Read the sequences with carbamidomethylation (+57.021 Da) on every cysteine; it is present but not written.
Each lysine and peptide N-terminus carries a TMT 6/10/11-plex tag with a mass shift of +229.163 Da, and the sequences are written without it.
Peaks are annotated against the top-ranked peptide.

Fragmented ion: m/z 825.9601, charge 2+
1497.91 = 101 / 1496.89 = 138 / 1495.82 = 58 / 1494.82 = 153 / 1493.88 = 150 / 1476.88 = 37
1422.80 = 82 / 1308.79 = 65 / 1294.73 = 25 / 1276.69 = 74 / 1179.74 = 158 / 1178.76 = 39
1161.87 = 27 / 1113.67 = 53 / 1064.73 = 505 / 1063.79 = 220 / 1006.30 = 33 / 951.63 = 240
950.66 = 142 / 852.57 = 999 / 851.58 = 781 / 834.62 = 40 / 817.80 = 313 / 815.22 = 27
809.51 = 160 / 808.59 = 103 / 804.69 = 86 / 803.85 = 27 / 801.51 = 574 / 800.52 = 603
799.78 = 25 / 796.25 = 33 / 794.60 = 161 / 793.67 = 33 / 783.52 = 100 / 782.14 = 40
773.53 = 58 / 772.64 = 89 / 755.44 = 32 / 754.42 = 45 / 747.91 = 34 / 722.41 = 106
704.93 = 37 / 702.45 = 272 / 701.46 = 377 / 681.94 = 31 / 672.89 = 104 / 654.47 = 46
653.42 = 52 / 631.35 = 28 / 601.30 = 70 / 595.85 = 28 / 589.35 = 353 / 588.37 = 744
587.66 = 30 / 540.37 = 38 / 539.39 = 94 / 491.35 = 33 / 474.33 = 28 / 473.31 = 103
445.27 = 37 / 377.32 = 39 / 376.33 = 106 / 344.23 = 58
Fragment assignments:
344.23  b1
376.33  y1
445.27  a2
473.31  b2
474.33  b2 13C
539.39  y2
540.37  y2 13C
588.37  b3
589.35  b3 13C
653.42  y3
701.46  b4
754.42  y4
783.52  b5-NH3
800.52  b5
834.62  y5-NH3
851.58  y5
950.66  y6
1063.79  y7
1178.76  y8
Suggested sequence: NEDIVPTNYK
Posterior probability: 0.99
Other possibilities: n/a
Modified residues: only the fixed ones
Molecular formula: C68[13C]8H121N15[15N]2O23
Precursor mass error: +1.6 ppm
From protein: Peroxisomal membrane protein PMP34 (SLC25A17, O43808)
Location: 138-147
Observed mass: 1649.906 Da
Stretches of unproven order: none

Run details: Sample source (organism): Homo sapiens. Sample conditions: run type: fraction series; strain: Jurkat; material: cells; health: T-cell acute lymphoblastic leukemia cell line; time: 4 hours; tmt channels: vehicle (DMSO) x3, ALV1 1 µM, ALV2 1 µM; fraction: 19. The digestion used trypsin. Fragmentation: CID; instrument: Orbitrap Fusion Lumos. MS2 resolution: low (0.5 m/z tolerance).